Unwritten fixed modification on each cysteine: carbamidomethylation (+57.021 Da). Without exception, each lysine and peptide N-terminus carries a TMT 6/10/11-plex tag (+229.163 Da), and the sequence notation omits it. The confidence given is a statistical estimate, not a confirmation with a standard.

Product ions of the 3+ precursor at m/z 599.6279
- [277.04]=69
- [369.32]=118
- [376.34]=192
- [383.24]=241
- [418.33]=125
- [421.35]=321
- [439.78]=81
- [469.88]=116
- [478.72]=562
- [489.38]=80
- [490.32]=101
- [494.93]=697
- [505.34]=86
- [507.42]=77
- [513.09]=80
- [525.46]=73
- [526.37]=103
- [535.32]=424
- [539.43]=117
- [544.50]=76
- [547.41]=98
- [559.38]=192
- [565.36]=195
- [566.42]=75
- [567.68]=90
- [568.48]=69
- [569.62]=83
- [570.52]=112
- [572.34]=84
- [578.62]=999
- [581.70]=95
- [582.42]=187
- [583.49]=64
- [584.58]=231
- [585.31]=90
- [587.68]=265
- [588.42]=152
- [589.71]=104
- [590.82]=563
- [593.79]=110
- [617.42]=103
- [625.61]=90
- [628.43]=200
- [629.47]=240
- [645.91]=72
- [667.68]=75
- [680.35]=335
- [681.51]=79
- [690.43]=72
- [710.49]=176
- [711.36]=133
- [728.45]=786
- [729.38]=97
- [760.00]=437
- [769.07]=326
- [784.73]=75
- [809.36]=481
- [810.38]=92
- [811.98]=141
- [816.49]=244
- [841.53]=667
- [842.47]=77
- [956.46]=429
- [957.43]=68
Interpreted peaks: 728.45 is b5, 494.93 is b7++, 841.53 is b6, 478.72 is y7++, 809.36 is y6, 956.46 is y7, 535.32 is y8++, 680.35 is y5, 421.35 is b6++, 629.47 is b4, 565.36 is y4, 559.38 is b8++, 710.49 is b5-H2O, 811.98 is b12++, 418.33 is y3, 469.88 is y7-H2O++, 593.79 is precursor-H2O+++, 729.38 is b5 13C, 810.38 is y6 13C, 842.47 is b6 13C, 566.42 is y4 13C, 690.43 is b10++, 957.43 is y7 13C
Possible identities:
- INGDVIM(+15.99)EDFNER (prob. 0.99)
Elemental formula: C73[13C]4H122N19[15N]O27S | Theoretical neutral mass: 1795.8614 Da | Explained intensity: 49% | Backbone bonds with an ion: 8 of 12 | From protein: Nucleosome-remodeling factor subunit BPTF (BPTF, Q12830) | Position in protein: 1592-1604 | Taxon: Homo sapiens | Termini: one end was not made by the enzyme

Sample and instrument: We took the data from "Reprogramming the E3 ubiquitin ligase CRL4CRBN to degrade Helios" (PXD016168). Sampled organism(s): Homo sapiens. Digest: trypsin. Spectra were acquired by CID fragmentation; the instrument was Orbitrap Fusion Lumos. Low-resolution MS/MS; allow 0.5 m/z on fragment masses.